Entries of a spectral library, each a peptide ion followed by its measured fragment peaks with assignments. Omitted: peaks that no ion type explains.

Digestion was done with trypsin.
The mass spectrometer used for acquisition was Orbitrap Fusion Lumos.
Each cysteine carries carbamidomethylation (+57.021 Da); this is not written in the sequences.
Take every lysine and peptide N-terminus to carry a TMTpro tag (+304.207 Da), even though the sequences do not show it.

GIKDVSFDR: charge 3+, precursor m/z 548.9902
[175.119 68] y1
[273.119 9] y2-NH3
[305.214 28] cleaved tag
[362.237 12] b1
[454.314 9] b3 2+
[475.320 11] b2
[511.827 45] b4 2+
[524.245 13] y4
[561.362 12] b5 2+
[604.876 10] b6 2+
[623.314 100] y5
[735.923 18] b8 2+
Confidence: near certain